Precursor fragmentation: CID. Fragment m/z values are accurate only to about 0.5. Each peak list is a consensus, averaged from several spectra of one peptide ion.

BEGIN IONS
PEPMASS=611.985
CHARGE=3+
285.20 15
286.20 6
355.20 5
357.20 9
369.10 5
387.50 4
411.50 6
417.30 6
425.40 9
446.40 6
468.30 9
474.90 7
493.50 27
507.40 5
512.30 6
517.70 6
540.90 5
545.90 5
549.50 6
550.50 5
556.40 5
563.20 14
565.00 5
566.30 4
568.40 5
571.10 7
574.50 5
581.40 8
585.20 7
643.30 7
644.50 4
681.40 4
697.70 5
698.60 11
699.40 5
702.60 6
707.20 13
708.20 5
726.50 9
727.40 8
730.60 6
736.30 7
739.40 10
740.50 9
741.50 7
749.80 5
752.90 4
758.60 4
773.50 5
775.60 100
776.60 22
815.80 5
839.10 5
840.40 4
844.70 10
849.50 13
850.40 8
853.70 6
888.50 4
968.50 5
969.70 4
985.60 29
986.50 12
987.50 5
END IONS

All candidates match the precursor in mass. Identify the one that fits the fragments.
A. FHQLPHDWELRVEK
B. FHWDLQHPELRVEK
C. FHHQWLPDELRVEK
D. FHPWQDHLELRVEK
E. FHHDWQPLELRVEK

Best fit: C
b and y ions with a match: 7 for A, 9 for B, 18 for C, 11 for D and 10 for E.

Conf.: confident, 99%
Explained peaks:
  775.60 y12^2+
  985.60 y8
  493.50 y8^2+
  285.20 b2
  563.20 y13^3+
  849.50 b6
  707.20 y11^2+
  986.50 y8 13C
  844.70 b13^2+
  357.20 y3-18
  425.40 b6^2+
  850.40 b6 13C
  736.30 b5
  730.60 b11^2+
  773.50 y6
  888.50 y7